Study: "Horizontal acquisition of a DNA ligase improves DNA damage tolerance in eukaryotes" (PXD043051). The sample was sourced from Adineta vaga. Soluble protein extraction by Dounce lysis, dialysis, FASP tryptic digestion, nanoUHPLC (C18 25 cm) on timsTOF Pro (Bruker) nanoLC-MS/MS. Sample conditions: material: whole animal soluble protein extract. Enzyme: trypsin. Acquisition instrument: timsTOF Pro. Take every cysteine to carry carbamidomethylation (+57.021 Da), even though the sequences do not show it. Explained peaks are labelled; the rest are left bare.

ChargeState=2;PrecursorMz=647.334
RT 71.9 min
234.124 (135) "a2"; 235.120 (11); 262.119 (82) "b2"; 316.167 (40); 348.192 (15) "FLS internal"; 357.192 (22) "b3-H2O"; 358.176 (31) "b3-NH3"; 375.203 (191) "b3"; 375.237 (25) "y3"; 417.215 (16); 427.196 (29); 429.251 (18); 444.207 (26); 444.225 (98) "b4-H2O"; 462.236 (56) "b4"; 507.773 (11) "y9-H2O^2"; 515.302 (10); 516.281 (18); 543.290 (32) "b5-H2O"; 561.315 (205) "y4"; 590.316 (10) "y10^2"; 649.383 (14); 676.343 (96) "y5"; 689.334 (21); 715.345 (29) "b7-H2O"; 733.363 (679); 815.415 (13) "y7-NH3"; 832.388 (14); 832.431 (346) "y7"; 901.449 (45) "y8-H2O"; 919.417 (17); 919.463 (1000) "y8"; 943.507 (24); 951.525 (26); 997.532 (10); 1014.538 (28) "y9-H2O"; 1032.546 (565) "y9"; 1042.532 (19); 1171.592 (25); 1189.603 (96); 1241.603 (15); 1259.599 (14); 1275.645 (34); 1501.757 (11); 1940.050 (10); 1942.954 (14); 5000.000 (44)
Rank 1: NFLSVGDWTVR
Posterior probability: 0.99
Next best: none
PTMs: none
Formula: C59H88N16O17
Share of listed intensity explained: 71%
Bond coverage: 7 of 10
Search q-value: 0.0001
From protein: Uncharacterized protein (EDS130_LOCUS25938, A0A814X6H4)
Neutral mass: 1292.653 Da
Order not shown by the fragments: V5-G6, T9-R11